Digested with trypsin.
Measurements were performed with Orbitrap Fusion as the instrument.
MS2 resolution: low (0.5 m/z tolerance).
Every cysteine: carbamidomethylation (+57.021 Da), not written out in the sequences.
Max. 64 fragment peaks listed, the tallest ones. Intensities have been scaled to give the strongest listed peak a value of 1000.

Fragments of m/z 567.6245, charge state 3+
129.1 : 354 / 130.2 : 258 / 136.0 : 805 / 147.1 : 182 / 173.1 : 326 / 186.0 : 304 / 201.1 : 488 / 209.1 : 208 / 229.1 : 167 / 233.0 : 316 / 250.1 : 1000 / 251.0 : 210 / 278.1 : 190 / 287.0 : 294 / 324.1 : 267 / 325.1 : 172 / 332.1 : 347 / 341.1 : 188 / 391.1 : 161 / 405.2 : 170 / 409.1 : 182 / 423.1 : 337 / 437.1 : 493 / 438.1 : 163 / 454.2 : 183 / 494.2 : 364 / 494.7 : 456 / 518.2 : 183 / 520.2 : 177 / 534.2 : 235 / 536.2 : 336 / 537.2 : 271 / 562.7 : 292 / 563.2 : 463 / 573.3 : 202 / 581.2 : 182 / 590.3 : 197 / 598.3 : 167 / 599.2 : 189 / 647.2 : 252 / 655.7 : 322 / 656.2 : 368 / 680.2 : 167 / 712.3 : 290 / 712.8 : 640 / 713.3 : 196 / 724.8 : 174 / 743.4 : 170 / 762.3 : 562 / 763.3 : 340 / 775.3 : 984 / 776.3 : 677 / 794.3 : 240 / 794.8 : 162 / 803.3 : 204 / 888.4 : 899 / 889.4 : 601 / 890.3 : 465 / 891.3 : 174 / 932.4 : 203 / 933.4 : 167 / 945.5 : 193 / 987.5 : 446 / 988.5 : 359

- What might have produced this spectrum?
  #1 NYLDAHVIGQEEGKK, probability 99%

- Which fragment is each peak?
  147.1 y1 | 332.1 y3 | 590.3 y5 | 775.3 y7 | 888.4 y8 | 987.5 y9 | 494.7 y9++ | 563.2 y10++ | 598.3 y11++ | 656.2 y12++ | 712.8 y13++ | 794.3 y14++ | 278.1 b2 | 391.1 b3 | 573.3 y5-NH3 | 250.1 a2 | 136.0 imm Y | 889.4 y8 13C | 988.5 y9 13C

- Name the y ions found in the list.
  y1, y3, y5, y7, y8, y9, y10, y11, y12, y13 and y14.

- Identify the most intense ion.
  m/z 250.1 is a2: the first 2 residues (NY), charge 1+, minus CO.